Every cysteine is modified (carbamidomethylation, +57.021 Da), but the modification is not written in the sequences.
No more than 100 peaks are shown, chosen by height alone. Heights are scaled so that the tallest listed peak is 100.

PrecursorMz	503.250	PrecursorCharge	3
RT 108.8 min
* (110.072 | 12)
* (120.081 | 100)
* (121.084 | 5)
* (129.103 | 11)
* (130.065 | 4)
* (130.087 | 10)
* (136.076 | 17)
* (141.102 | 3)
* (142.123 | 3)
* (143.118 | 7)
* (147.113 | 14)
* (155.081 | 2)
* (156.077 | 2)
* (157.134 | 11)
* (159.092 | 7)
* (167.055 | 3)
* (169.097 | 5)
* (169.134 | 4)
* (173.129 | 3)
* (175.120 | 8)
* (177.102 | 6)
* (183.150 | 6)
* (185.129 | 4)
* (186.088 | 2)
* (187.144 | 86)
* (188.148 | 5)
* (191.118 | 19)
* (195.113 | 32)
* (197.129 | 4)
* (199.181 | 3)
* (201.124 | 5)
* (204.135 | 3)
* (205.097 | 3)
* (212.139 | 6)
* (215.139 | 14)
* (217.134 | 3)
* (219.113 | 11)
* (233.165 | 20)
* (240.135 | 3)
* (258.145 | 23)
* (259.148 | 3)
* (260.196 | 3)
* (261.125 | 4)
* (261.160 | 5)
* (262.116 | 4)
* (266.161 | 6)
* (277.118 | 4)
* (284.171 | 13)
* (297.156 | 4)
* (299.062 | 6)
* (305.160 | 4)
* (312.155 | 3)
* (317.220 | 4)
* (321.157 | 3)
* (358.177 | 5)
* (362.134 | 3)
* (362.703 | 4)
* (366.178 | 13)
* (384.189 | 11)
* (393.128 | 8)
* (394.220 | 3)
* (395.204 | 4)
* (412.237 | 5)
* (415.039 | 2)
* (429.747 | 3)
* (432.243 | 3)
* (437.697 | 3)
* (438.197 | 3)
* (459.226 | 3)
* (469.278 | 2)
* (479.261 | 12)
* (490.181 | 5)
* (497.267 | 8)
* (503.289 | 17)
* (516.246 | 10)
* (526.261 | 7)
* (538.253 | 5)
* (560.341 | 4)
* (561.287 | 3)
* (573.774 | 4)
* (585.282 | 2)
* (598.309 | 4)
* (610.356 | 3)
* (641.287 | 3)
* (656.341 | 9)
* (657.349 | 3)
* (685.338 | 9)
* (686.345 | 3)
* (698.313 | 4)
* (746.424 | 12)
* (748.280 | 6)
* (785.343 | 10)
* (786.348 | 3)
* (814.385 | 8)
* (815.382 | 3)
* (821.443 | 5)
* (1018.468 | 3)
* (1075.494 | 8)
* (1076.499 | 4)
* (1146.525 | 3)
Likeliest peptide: TLFAGGFESWQHK
Estimated probability: 0.99
Elemental formula: C71H98N18O19
Matched intensity: 52%
Cleavages seen: 10 of 12
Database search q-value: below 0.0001
Protein match: Putative carbonic anhydrase 5 (cah-5, Q10462)
Taxon: Caenorhabditis elegans
Observed mass: 1506.728 Da
Residues whose order the peaks leave open: T1-L2, G6-F7
Assigned peaks:
m/z 120.08: Imm-F
m/z 187.14: a2
m/z 233.17: int LF-CO
m/z 191.12: int FA-CO
m/z 215.14: b2
m/z 147.11: y1
m/z 284.17: y2
m/z 110.07: Imm-H
m/z 219.11: int FA
m/z 129.10: y1-H2O
m/z 130.09: y1-NH3
m/z 685.34: y5
m/z 1075.49: y9
m/z 814.39: y6
m/z 159.09: Imm-W
m/z 177.10: int GF-CO
m/z 266.16: y2-H2O
m/z 538.25: y9 2+
m/z 261.16: int LF
m/z 188.15: a2 isotope
m/z 121.08: Imm-F isotope
m/z 412.24: y3
m/z 573.77: y10 2+
m/z 395.20: y3-NH3
m/z 277.12: int FE
m/z 197.13: b2-H2O
m/z 1076.50: y9 isotope
m/z 598.31: y4
m/z 1146.53: y10
m/z 205.10: int GF
m/z 815.38: y6 isotope
m/z 1018.47: y8
m/z 394.22: y3-H2O
m/z 686.35: y5 isotope
m/z 186.09: int AGG

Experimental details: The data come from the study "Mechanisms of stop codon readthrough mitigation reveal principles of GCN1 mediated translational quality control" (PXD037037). Organisms in this study: Caenorhabditis elegans and Homo sapiens. The enzyme used for digestion was trypsin. Run on Q Exactive HF, fragmented with HCD.